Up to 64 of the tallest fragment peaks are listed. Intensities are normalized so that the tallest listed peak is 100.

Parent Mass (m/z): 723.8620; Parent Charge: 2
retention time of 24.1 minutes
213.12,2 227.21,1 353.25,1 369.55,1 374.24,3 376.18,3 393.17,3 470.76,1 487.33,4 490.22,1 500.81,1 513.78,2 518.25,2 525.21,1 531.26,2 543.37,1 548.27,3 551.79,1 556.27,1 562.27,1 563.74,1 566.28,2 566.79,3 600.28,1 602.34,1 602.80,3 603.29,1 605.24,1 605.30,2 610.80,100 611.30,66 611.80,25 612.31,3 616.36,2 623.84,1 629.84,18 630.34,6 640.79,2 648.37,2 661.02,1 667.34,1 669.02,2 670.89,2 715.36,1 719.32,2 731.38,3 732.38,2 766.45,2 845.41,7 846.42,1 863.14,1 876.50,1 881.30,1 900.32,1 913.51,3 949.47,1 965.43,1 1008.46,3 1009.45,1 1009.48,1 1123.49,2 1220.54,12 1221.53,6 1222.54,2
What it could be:
  LIPDYNDEIRQA - 99%
Calculated mass: 1445.7151 Da
Precursor error: -3.9 ppm
Intensity explained: 43%
Bonds covered: 8 of 11
Species: Homo sapiens
Neutral mass: 1445.709 Da
Fragment annotation: y10^2 610.80; y10 1220.54; y7 845.41; y10 iso1 1221.53; y4 487.33; y6 731.38; y8 1008.46; y3 374.24; y5 616.36; y9 1123.49; y6 iso1 732.38; y8 iso1 1009.45; y7 iso1 846.42

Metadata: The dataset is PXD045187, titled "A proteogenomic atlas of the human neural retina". Derived from Homo sapiens. Sample details: material: neural retina; clinical group: healthy (no visual impairment). Cleavage enzyme: chymotrypsin. Note that the instrument was timsTOF Pro 2. Fragment tolerance: 0.5 m/z.